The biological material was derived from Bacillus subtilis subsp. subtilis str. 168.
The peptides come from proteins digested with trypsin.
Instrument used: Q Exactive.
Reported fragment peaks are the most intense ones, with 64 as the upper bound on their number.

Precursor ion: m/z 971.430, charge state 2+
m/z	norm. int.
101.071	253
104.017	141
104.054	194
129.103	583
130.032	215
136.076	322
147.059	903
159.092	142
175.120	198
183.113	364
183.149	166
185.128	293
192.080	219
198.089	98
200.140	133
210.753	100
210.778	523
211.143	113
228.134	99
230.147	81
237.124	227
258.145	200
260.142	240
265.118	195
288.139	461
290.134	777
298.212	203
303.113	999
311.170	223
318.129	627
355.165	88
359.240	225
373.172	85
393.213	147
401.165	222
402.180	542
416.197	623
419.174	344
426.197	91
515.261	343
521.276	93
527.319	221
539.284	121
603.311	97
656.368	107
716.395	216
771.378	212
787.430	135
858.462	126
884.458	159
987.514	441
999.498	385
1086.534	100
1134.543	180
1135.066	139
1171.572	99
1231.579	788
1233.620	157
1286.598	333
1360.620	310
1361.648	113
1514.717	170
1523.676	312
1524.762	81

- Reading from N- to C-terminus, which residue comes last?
  That is arginine (R).

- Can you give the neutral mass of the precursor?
  Mass (neutral) 1940.845 Da, computed as (m/z − 1.00728) × 2.

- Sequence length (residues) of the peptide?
  Residues: 16.

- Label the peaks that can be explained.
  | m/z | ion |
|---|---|
| 104.054 | immonium M |
| 136.076 | immonium Y |
| 159.092 | immonium W |
| 175.120 | y1 |
| 290.134 | a2 |
| 318.129 | b2 |
| 359.240 | y3 |
| 401.165 | b3-H2O |
| 419.174 | b3 |
| 603.311 | y5 |
| 716.395 | y6 |
| 787.430 | y7 |
| 858.462 | y8 |
| 987.514 | y9 |
| 1231.579 | y11 |
| 1360.620 | y12 |
| 1523.676 | y13 |

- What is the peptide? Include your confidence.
  MWTYEN[Deamidated]EEAAIEDALR, probability 0.95